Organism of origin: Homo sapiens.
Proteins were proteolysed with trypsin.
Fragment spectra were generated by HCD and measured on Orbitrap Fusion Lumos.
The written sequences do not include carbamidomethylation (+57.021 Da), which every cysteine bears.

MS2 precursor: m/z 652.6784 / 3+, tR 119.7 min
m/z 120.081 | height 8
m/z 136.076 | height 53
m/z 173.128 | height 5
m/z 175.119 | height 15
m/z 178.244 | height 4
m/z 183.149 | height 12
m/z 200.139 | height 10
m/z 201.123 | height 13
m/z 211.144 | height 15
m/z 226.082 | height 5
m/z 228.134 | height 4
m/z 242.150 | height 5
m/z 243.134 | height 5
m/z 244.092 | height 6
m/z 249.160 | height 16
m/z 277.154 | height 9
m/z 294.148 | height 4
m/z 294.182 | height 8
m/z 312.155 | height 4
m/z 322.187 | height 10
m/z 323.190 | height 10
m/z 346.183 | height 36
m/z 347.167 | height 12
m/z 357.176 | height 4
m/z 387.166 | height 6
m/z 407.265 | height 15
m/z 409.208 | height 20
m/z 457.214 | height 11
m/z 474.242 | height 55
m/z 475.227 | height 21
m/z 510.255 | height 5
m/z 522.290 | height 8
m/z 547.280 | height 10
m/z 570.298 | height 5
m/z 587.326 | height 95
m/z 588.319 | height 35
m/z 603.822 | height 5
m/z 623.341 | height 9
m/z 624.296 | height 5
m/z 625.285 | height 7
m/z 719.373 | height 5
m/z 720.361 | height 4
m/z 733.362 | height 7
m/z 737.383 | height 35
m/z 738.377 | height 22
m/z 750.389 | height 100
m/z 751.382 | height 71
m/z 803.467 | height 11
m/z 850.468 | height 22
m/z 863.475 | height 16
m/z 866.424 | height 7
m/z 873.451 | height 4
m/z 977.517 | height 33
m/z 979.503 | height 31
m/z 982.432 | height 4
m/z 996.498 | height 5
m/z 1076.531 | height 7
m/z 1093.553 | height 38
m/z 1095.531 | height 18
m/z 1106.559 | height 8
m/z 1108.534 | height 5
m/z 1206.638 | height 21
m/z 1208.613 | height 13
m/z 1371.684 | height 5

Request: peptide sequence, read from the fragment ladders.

The 3+ precursor ion, m/z 652.6784, has neutral mass 1955.013 Da.

y series, C-terminal residue first, counted from water plus a proton (19.018):
y1 175.119: +156.101 = R
y3 346.183: +171.064 = a mass that would fit G + N
y4 474.242: +128.059 = Q
y5 587.326: +113.084 = L/I
y6 750.389: +163.063 = Y
y7 863.475: +113.086 = L/I
y8 977.517: +114.042 = N
y9 1106.559: +129.042 = E
MH+ minus the last y ion: 849.46 = a gap that this step does not resolve

b ions read from the N-terminal end; the starting point is a proton (1.007):
b2 211.144: +210.137 = a mass that would fit L/I + P
b4 407.265: +196.121 = a mass that would fit P + V
b5 522.290: +115.025 = a gap consistent with D
b6 623.341: +101.051 = T
b7 737.383: +114.042 = N
b8 850.468: +113.085 = L/I
b9 979.503: +129.035 = E
b10 1093.553: +114.050 = N
b11 1206.638: +113.085 = L/I

The steps fix [gap 210.137][gap 196.121][gap 115.025]TNLENLYLQ[gap 171.064]R, where a mass stands for residues that they leave open. L stands for leucine or isoleucine, which have the same mass.

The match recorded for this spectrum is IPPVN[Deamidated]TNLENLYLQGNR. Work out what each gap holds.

- IP: calculated 210.137, observed 210.137
- PV: calculated 196.121, observed 196.121
- N[Deamidated]: calculated 115.027, observed 115.025
- GN: calculated 171.064, observed 171.064
Calculated mass 1955.011 Da; observed 1955.013 Da.

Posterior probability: 90%
Other contenders: PIPVN[Deamidated]TNLENLYLQGNR, probability 5%
What each peak is under the best match: 175.12 y1+ +R; 346.18 y3+ +GN; 474.24 y4+ +Q; 587.33 y5+ +L; 750.39 y6+ +Y; 863.48 y7+ +L; 977.52 y8+ +N; 1106.56 y9+ +E; 873.45 y15++; 211.14 b2+ +IP; 407.27 b4+ +PV; 522.29 b5+ +N[Deamidated]; 623.34 b6+ +T; 737.38 b7+ +N; 850.47 b8+ +L; 979.50 b9+ +E; 1093.55 b10+ +N; 1206.64 b11+ +L; 457.21 y4-NH3+; 570.30 y5-NH3+; 733.36 y6-NH3+; 719.37 b7-H2O+; 720.36 b7-NH3+; 1076.53 b10-NH3+; 183.15 a2+; 200.14 int NL-CO; 226.08 int EN-H2O; 228.13 int NL; 242.15 int LQ; 243.13 int LE; 244.09 int EN; 249.16 int LY-CO; 277.15 int LY; 294.18 int PPV; 312.16 int PVN[Deamidated]; 357.18 int NLE; 409.21 int PPVN[Deamidated]; 510.26 int PPVN[Deamidated]T; 624.30 int PPVN[Deamidated]TN; 136.08 Y immonium